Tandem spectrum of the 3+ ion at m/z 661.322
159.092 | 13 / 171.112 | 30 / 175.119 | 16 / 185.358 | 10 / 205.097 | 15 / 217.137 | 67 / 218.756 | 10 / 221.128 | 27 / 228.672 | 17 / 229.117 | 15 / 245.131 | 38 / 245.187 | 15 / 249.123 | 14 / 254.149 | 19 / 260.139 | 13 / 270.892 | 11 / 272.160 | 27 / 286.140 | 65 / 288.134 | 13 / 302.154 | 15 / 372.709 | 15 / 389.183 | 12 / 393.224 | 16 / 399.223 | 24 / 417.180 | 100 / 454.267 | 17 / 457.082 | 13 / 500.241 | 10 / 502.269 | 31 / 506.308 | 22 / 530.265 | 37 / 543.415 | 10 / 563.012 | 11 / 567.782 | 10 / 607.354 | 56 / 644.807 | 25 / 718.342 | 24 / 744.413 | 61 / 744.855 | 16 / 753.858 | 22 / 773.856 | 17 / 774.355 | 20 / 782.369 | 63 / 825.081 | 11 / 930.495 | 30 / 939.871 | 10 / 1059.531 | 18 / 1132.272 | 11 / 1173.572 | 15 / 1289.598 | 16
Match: LGTFGAFDNEWHTLAFR - confident
PTMs: none | Molecular formula: C93H128N24O25 | Share of listed intensity explained: 52% | Cleavages seen: 14 of 16 | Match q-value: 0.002 | Observed mass: 1980.944 Da
Peak annotations:
159.092 | 13 <immonium W> / 171.112 | 30 <b2> / 175.119 | 16 <y1> / 185.358 | 10 <?> / 205.097 | 15 <int. FG> / 217.137 | 67 <?> / 218.756 | 10 <?> / 221.128 | 27 <int. TF-CO> / 228.672 | 17 <?> / 229.117 | 15 <?> / 245.131 | 38 <?> / 245.187 | 15 <?> / 249.123 | 14 <int. TF> / 254.149 | 19 <b3-H2O> / 260.139 | 13 <?> / 270.892 | 11 <?> / 272.160 | 27 <b3> / 286.140 | 65 <?> / 288.134 | 13 <?> / 302.154 | 15 <?> / 372.709 | 15 <y6 2+> / 389.183 | 12 <?> / 393.224 | 16 <y3> / 399.223 | 24 <?> / 417.180 | 100 <?> / 454.267 | 17 <?> / 457.082 | 13 <?> / 500.241 | 10 <?> / 502.269 | 31 <?> / 506.308 | 22 <y4> / 530.265 | 37 <y8 2+> / 543.415 | 10 <?> / 563.012 | 11 <?> / 567.782 | 10 <?> / 607.354 | 56 <y5> / 644.807 | 25 <y10 2+> / 718.342 | 24 <y11 2+> / 744.413 | 61 <y6> / 744.855 | 16 <y12-H2O 2+> / 753.858 | 22 <y12 2+> / 773.856 | 17 <y13-NH3 2+> / 774.355 | 20 <y13-NH3 2+ M+1> / 782.369 | 63 <y13 2+> / 825.081 | 11 <?> / 930.495 | 30 <y7> / 939.871 | 10 <?> / 1059.531 | 18 <y8> / 1132.272 | 11 <?> / 1173.572 | 15 <y9> / 1289.598 | 16 <?>

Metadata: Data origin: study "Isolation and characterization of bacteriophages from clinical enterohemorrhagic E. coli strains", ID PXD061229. The digestion used trypsin. Acquisition: HCD on Orbitrap Fusion Lumos.